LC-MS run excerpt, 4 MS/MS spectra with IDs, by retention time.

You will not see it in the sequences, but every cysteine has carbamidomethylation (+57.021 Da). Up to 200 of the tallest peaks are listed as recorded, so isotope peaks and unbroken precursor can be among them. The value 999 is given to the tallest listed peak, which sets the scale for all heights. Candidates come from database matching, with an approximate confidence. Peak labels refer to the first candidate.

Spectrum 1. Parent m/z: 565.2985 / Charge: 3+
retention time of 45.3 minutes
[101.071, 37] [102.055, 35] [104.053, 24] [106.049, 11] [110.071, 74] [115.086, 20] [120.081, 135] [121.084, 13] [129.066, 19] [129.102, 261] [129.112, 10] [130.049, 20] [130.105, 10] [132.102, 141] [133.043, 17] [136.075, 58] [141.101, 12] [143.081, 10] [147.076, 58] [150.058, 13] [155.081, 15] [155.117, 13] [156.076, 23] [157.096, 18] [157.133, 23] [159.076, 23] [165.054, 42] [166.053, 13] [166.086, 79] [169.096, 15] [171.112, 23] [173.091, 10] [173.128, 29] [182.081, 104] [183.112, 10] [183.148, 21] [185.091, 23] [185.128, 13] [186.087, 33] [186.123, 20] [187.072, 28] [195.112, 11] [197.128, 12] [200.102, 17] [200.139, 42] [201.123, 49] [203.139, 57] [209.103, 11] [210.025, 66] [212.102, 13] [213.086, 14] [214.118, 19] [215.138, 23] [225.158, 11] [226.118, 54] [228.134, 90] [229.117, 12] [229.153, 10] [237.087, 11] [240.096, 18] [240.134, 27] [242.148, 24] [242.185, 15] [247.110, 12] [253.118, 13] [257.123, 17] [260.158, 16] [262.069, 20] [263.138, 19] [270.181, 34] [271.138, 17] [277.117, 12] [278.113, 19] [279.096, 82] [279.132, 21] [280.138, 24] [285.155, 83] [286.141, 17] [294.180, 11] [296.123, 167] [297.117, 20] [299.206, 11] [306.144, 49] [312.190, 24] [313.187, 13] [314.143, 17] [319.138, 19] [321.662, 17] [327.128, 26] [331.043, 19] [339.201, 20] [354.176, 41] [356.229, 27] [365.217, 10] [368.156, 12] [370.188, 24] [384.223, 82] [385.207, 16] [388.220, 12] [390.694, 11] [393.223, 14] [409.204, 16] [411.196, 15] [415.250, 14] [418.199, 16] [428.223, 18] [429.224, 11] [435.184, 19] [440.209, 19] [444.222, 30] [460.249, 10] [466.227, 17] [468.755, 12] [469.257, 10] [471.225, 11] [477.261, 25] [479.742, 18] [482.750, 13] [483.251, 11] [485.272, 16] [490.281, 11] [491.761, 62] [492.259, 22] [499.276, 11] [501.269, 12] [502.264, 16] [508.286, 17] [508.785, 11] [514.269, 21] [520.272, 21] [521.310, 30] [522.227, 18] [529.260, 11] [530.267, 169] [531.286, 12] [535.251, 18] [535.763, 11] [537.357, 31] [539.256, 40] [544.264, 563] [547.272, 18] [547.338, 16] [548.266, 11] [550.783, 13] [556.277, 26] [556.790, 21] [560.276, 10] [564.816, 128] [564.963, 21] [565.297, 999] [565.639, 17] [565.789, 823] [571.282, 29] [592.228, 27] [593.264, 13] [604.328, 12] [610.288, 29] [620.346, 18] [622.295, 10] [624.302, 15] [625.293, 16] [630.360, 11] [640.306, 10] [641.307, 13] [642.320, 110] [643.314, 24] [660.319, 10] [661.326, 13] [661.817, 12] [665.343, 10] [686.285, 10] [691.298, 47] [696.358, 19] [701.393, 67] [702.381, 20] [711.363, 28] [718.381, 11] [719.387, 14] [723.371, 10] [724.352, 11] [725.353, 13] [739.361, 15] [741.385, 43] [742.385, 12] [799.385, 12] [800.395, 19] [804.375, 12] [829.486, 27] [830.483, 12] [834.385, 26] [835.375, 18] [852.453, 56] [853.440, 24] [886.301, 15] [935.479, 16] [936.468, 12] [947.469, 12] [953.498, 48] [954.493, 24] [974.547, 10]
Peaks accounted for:
| m/z | ion |
|---|---|
| 132.102 | y1 |
| 203.139 | y2 |
| 388.220 | y4 |
| 741.385 | y7 |
| 571.282 | b5 |
| 286.141 | b5 2+ |
| 642.320 | b6 |
| 321.662 | b6 2+ |
| 739.361 | b7 |
| 370.188 | b7 2+ |
| 852.453 | b8 |
| 953.498 | b9 |
| 477.261 | b9 2+ |
| 185.128 | y2-H2O |
| 313.187 | y3-H2O |
| 724.352 | y7-NH3 |
| 240.134 | b2-H2O |
| 185.091 | b3-NH3 2+ |
| 624.302 | b6-H2O |
| 625.293 | b6-NH3 |
| 935.479 | b9-H2O |
| 936.468 | b9-NH3 |
| 565.297 | p 3+ |
| 101.071 | imm(Q) |
| 102.055 | imm(E) |
| 742.385 | y7 isotope |
Possible peptides:
- KEQGQAPITPQQGQAL	probable
Matched intensity: 23% | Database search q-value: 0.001 | Precursor neutral mass: 1692.874 Da

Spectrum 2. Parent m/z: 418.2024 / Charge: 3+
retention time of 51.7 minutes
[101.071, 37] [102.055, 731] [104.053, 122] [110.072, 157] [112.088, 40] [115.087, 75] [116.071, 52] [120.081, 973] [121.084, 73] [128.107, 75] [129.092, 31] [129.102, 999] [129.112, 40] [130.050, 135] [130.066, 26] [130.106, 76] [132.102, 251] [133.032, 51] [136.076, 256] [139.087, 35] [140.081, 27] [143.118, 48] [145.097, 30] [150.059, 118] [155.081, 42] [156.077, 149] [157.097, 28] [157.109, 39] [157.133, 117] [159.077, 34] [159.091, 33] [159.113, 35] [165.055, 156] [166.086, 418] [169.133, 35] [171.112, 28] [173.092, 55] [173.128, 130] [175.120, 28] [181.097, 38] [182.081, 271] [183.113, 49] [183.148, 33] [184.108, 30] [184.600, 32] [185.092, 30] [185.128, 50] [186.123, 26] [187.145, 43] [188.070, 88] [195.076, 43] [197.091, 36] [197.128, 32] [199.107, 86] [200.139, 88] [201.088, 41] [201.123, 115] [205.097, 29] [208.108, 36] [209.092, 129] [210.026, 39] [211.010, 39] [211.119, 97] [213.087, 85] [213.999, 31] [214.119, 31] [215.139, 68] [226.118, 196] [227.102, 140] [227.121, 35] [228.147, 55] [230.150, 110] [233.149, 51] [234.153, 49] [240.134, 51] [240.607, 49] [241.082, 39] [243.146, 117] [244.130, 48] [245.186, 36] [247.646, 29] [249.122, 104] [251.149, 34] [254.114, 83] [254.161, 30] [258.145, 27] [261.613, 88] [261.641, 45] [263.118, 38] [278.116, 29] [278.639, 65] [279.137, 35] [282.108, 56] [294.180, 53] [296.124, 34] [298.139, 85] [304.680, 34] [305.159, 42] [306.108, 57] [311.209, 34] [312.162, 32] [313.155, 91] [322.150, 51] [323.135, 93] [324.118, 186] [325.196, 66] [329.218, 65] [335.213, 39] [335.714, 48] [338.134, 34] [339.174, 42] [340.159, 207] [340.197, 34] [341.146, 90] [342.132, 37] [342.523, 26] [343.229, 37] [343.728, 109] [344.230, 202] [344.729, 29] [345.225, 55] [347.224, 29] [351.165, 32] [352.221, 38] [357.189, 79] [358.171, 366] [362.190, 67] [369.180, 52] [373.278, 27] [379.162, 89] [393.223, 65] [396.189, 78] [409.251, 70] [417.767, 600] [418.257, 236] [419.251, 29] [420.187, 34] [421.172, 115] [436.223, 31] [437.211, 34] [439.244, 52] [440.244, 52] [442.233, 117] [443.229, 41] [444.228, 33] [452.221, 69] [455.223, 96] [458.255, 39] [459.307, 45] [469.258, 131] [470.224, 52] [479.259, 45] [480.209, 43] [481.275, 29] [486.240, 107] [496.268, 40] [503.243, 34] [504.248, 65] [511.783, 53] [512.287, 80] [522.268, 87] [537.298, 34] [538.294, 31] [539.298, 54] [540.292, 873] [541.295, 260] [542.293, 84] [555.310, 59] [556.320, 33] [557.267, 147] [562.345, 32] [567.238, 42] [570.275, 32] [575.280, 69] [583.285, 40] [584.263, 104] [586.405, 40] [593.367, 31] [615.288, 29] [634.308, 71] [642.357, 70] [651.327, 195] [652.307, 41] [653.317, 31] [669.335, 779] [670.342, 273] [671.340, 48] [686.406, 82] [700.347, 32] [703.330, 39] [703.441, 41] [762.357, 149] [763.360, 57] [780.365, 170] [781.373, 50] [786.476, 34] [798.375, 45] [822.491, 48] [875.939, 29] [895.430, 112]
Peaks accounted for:
| m/z | ion |
|---|---|
| 166.086 | y1 |
| 313.155 | y2 |
| 469.258 | y3 |
| 540.292 | y4 |
| 669.335 | y5 |
| 798.375 | y6 |
| 895.430 | y7 |
| 243.146 | b2 |
| 358.171 | b3 |
| 455.223 | b4 |
| 584.263 | b5 |
| 651.327 | y5-H2O |
| 652.307 | y5-NH3 |
| 780.365 | y6-H2O |
| 226.118 | b2-NH3 |
| 340.159 | b3-H2O |
| 341.146 | b3-NH3 |
| 437.211 | b4-H2O |
| 567.238 | b5-NH3 |
| 339.174 | internal-EAR-H2O |
| 357.189 | internal-EAR |
| 470.224 | internal-KDPE |
| 583.285 | internal-PEEAR |
| 102.055 | imm(E) |
| 112.088 | imm(R-NH3) |
| 120.081 | imm(F) |
| 129.112 | imm(R) |
| 121.084 | imm(F) isotope |
| 227.121 | b2-NH3 isotope |
| 541.295 | y4 isotope |
| 542.293 | y4 2nd isotope |
| 670.342 | y5 isotope |
| 671.340 | y5 2nd isotope |
| 781.373 | y6-H2O isotope |
Possible peptides:
- NKDPEEARFF	secure
Matched intensity: 37% | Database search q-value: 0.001 | Precursor neutral mass: 1251.585 Da

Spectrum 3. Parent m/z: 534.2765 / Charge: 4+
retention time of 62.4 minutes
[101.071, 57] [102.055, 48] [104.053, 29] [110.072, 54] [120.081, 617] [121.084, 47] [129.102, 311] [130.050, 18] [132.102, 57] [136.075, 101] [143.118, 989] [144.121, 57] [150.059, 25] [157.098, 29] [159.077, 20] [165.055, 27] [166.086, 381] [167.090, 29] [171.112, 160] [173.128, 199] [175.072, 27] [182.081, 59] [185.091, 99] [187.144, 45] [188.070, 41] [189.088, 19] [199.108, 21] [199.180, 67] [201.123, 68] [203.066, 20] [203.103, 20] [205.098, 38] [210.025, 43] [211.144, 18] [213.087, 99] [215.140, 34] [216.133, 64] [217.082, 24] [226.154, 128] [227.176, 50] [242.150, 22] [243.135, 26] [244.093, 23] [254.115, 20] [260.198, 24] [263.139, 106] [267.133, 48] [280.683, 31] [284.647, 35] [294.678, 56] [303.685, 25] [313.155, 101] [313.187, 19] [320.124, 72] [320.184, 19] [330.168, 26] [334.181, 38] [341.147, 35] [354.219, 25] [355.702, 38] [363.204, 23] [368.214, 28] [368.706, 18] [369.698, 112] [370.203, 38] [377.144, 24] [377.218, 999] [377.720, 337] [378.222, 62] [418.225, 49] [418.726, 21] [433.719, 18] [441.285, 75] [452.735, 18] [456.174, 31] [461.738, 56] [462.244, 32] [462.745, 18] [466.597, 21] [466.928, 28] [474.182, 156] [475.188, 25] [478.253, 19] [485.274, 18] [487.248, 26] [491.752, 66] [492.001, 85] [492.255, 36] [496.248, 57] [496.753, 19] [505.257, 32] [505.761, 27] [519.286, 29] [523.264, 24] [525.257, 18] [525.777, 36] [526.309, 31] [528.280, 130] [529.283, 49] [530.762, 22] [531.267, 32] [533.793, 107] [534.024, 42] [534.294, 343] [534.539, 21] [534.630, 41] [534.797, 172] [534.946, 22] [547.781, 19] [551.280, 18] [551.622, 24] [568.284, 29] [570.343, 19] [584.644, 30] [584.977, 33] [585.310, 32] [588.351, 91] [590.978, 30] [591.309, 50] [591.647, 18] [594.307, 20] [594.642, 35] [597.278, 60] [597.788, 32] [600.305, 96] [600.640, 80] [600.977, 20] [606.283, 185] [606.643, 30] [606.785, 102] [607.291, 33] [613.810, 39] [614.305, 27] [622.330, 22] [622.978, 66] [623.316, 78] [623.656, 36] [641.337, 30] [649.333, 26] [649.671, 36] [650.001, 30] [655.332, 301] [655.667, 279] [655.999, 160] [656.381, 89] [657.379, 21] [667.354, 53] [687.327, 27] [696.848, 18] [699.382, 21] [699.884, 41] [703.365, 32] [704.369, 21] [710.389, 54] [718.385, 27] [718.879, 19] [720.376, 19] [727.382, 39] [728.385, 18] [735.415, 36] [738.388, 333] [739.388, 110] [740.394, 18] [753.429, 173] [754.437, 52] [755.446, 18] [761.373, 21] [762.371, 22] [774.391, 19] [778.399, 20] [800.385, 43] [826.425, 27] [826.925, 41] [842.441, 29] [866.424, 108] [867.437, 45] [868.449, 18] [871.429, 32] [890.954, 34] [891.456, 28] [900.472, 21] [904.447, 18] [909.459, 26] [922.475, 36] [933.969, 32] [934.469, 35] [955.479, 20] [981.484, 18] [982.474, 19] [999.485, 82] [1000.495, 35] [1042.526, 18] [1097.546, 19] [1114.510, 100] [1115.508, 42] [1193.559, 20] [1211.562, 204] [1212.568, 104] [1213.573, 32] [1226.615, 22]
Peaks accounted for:
| m/z | ion |
|---|---|
| 166.086 | y1 |
| 313.155 | y2 |
| 528.280 | y4 |
| 656.381 | y5 |
| 753.429 | y6 |
| 377.218 | y6 2+ |
| 955.479 | y8 |
| 1042.526 | y9 |
| 613.810 | y11 2+ |
| 584.644 | y16 3+ |
| 933.969 | y17 2+ |
| 622.978 | y17 3+ |
| 655.332 | y18 3+ |
| 491.752 | y18 4+ |
| 171.112 | b2 |
| 738.388 | b7 |
| 369.698 | b7 2+ |
| 735.415 | y6-H2O |
| 368.214 | y6-H2O 2+ |
| 368.706 | y6-NH3 2+ |
| 720.376 | b7-H2O |
| 143.118 | a2 |
| 710.389 | a7 |
| 157.098 | internal-PS-CO |
| 175.072 | internal-SS |
| 185.091 | internal-PS |
| 203.066 | internal-SD |
| 211.144 | internal-IP |
| 213.087 | internal-PD |
| 216.133 | internal-KS |
| 226.154 | internal-PK |
| 244.093 | internal-DQ |
| 313.187 | internal-PKS |
| 341.147 | internal-PDQ |
| 363.204 | internal-SKF |
| 474.182 | internal-PSSSD |
| 568.284 | internal-PDQAR |
| 588.351 | internal-PKSKF |
| 667.354 | internal-PDQARV |
| 101.071 | imm(Q) |
| 120.081 | imm(F) |
| 121.084 | imm(F) isotope |
| 144.121 | a2 isotope |
| 167.090 | y1 isotope |
| 370.203 | b7 2+ isotope |
| 377.720 | y6 2+ isotope |
| 378.222 | y6 2+ 2nd isotope |
| 475.188 | internal-PSSSD isotope |
| 492.001 | y18 4+ isotope |
| 492.255 | y18 4+ 2nd isotope |
| 529.283 | y4 isotope |
| 584.977 | y16 3+ isotope |
| 585.310 | y16 3+ 2nd isotope |
| 623.316 | y17 3+ isotope |
| 623.656 | y17 3+ 2nd isotope |
| 655.667 | y18 3+ isotope |
| 655.999 | y18 3+ 2nd isotope |
| 657.379 | y5 isotope |
| 739.388 | b7 isotope |
| 740.394 | b7 2nd isotope |
| 754.437 | y6 isotope |
| 755.446 | y6 2nd isotope |
| 934.469 | y17 2+ isotope |
Possible peptides:
- GIPDQARVAPSSSDPKSKFF	secure
Matched intensity: 55% | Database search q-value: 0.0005 | Precursor neutral mass: 2133.077 Da

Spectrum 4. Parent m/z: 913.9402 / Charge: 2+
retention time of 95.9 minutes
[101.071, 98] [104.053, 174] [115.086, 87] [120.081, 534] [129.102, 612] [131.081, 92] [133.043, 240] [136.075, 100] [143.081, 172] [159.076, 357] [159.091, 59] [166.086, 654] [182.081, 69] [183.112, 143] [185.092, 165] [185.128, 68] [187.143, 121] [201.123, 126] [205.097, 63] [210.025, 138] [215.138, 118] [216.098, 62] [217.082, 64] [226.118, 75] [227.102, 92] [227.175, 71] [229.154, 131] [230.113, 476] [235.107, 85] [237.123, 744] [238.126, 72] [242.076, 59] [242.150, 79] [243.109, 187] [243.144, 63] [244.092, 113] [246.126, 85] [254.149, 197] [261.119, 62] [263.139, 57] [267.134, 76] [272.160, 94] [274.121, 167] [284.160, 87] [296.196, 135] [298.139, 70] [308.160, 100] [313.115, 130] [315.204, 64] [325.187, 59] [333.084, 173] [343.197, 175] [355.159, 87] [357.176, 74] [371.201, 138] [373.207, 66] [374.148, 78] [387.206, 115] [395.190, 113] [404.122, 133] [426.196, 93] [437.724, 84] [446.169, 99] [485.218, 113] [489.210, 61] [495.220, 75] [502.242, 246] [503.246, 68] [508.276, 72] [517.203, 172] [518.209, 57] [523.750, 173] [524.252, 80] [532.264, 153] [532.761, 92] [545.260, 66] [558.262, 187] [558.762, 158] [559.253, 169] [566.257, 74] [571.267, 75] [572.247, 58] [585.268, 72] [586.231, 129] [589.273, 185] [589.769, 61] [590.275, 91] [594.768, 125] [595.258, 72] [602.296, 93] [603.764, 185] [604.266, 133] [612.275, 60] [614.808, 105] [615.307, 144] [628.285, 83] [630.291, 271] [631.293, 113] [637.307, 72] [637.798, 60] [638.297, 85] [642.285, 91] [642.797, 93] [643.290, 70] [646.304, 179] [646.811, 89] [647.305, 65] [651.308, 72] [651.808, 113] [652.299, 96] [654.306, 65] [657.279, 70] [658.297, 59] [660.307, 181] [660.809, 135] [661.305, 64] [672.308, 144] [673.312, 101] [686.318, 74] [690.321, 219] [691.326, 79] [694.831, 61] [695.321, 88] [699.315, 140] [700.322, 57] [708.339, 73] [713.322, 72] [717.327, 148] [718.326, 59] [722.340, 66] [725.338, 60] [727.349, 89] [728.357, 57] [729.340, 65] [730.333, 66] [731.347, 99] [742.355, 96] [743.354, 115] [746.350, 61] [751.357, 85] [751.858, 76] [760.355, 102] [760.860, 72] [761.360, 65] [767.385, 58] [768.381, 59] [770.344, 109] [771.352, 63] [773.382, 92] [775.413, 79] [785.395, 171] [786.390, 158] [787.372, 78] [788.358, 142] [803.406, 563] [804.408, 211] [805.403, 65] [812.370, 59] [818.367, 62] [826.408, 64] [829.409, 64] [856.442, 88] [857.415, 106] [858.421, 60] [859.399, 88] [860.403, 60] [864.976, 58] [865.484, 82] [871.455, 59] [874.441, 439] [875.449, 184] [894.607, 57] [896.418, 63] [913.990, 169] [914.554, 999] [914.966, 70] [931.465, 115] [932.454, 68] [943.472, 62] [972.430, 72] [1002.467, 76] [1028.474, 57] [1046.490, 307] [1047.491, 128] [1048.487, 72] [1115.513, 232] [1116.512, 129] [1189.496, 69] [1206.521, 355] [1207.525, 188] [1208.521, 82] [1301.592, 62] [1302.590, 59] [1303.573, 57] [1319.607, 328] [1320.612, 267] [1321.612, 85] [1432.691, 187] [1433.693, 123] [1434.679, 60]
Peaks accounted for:
| m/z | ion |
|---|---|
| 166.086 | y1 |
| 237.123 | y2 |
| 308.160 | y3 |
| 395.190 | y4 |
| 508.276 | y5 |
| 896.418 | y8 |
| 243.144 | b2 |
| 371.201 | b3 |
| 502.242 | b4 |
| 589.273 | b5 |
| 690.321 | b6 |
| 803.406 | b7 |
| 874.441 | b8 |
| 437.724 | b8 2+ |
| 931.465 | b9 |
| 1046.490 | b10 |
| 523.750 | b10 2+ |
| 1206.521 | b11 |
| 603.764 | b11 2+ |
| 1319.607 | b12 |
| 660.307 | b12 2+ |
| 1432.691 | b13 |
| 226.118 | b2-NH3 |
| 485.218 | b4-NH3 |
| 571.267 | b5-H2O |
| 572.247 | b5-NH3 |
| 672.308 | b6-H2O |
| 785.395 | b7-H2O |
| 857.415 | b8-NH3 |
| 1028.474 | b10-H2O |
| 1189.496 | b11-NH3 |
| 1301.592 | b12-H2O |
| 708.339 | b13-NH3 2+ |
| 751.357 | b14-H2O 2+ |
| 787.372 | b15-NH3 2+ |
| 775.413 | a7 |
| 115.086 | internal-AA-CO |
| 131.081 | internal-SA-CO |
| 143.081 | internal-AA |
| 159.076 | internal-SA |
| 183.112 | internal-LS-H2O |
| 185.128 | internal-IA |
| 187.143 | internal-TI-CO |
| 201.123 | internal-LS |
| 215.138 | internal-TI |
| 227.175 | internal-LL |
| 230.113 | internal-SAA |
| 242.150 | internal-IAG |
| 243.109 | internal-NQ |
| 244.092 | internal-AGD |
| 246.126 | internal-CL-CO |
| 254.149 | internal-LSA-H2O |
| 272.160 | internal-LSA |
| 274.121 | internal-CL |
| 333.084 | internal-GDC |
| 343.197 | internal-TIAG |
| 357.176 | internal-IAGD |
| 373.207 | internal-STIA |
| 374.148 | internal-NQM |
| 387.206 | internal-CLL |
| 404.122 | internal-AGDC |
| 446.169 | internal-GDCL |
| 101.071 | imm(Q) |
| 104.053 | imm(M) |
| 120.081 | imm(F) |
| 133.043 | imm(C(cam)) |
| 238.126 | y2 isotope |
| 503.246 | b4 isotope |
| 524.252 | b10 2+ isotope |
| 590.275 | b5 isotope |
| 604.266 | b11 2+ isotope |
| 660.809 | b12 2+ isotope |
| 661.305 | b12 2+ 2nd isotope |
| 673.312 | b6-H2O isotope |
| 691.326 | b6 isotope |
| 751.858 | b14-H2O 2+ isotope |
| 804.408 | b7 isotope |
| 858.421 | b8-NH3 isotope |
| 875.449 | b8 isotope |
| 1047.491 | b10 isotope |
| 1048.487 | b10 2nd isotope |
| 1207.525 | b11 isotope |
| 1208.521 | b11 2nd isotope |
| 1302.590 | b12-H2O isotope |
| 1320.612 | b12 isotope |
| 1321.612 | b12 2nd isotope |
| 1433.693 | b13 isotope |
Possible peptides:
- KNQMSTIAGDCLLSAAF	secure
Matched intensity: 54% | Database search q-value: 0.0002 | Precursor neutral mass: 1825.866 Da

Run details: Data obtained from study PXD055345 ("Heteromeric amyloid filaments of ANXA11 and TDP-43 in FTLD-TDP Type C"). The biological source of the sample is Homo sapiens. Sample conditions: material: prefrontal cortex, sarkosyl-insoluble filament extract; clinical group: FTLD-TDP type C; extract: sarkosyl-insoluble, chymotrypsin digest; fraction: 1. The digest was prepared with chymotrypsin. For these measurements the instrument was Q Exactive Plus and fragmentation was done by HCD.